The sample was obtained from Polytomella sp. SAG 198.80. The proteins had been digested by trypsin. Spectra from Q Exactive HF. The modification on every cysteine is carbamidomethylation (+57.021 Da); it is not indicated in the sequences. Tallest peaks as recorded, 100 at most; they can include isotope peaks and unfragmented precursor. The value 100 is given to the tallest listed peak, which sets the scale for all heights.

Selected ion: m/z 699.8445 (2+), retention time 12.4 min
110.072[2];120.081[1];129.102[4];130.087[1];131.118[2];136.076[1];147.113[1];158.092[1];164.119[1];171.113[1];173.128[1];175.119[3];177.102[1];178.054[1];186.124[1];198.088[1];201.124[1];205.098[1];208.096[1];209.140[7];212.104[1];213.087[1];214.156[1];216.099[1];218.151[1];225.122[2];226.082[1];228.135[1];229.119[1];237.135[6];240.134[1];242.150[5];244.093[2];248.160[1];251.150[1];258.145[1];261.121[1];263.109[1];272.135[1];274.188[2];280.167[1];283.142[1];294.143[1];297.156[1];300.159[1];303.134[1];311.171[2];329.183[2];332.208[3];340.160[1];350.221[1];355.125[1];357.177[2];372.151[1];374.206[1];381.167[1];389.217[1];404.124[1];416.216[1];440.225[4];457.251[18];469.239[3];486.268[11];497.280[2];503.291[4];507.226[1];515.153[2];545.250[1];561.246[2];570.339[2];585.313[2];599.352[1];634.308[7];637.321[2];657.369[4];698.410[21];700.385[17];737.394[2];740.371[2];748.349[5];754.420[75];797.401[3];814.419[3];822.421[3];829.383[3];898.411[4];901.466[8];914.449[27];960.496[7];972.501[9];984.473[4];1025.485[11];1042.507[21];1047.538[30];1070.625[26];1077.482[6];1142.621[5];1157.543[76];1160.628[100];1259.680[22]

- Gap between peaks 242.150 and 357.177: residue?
  Subtraction gives 115.027, which matches the residue mass of aspartate (D) (115.027).

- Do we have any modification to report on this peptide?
  Negative.

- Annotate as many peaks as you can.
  [(158.092, "y(1)-NH3"), (173.128, "internal SL-CO"), (175.119, "y(1)"), (201.124, "internal SL"), (214.156, "a(2)"), (216.099, "internal QD-CO"), (225.122, "b(2)-NH3"), (242.150, "b(2)"), (244.093, "internal QD"), (272.135, "y(2)-NH3"), (283.142, "internal PAN"), (357.177, "b(3)"), (372.151, "internal QDQ"), (404.124, "internal DQC"), (440.225, "y(4)-NH3"), (457.251, "y(4)"), (570.339, "y(5)"), (657.369, "y(6)"), (737.394, "y(7)-NH3"), (754.420, "y(7)"), (914.449, "y(8)"), (1025.485, "y(9)-NH3"), (1042.507, "y(9)"), (1157.543, "y(10)")]

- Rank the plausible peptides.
  IQDQCPSLPANR
Reliability: very high

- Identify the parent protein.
  Ubiquitin-like domain-containing protein (PPAR00522_LOCUS6796, A0A7S0US14, Polytomella parva), residues 36 to 47.